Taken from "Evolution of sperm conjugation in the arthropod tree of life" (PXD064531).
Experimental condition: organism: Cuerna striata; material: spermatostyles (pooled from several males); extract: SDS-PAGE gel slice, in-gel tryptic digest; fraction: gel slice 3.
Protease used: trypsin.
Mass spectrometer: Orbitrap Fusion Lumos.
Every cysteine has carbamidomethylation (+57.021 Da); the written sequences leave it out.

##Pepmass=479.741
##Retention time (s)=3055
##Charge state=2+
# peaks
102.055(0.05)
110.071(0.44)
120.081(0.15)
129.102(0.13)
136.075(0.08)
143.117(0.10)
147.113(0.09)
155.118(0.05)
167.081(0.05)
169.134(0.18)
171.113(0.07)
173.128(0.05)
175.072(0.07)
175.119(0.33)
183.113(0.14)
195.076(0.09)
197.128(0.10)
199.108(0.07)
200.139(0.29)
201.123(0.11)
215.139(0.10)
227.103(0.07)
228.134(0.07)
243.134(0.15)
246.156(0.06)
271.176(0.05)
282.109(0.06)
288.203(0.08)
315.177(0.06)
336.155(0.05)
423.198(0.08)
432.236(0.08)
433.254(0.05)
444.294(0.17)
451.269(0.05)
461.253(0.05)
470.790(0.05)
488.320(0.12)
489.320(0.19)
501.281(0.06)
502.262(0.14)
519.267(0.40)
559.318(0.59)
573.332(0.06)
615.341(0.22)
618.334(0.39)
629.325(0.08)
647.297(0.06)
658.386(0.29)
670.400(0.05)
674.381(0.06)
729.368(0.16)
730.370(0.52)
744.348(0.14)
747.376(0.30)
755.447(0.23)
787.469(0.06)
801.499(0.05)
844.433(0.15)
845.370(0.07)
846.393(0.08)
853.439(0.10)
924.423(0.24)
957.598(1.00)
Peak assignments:
519.27,y_4
618.33,y_5
175.12,y_1
747.38,y_6
729.37,y_6-H2O
844.43,y_7
195.08,b_2-NH3
432.24,y_3
246.16,y_2
102.06,Imm-E
Sequence: NPEVSWAR
Estimated confidence: 99%
Matched intensity: 21%; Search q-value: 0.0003; Protein: NADH dehydrogenase [ubiquinone] 1 alpha subcomplex subunit 4 (g.17200, A0A1B6H085); Neutral mass: 957.467 Da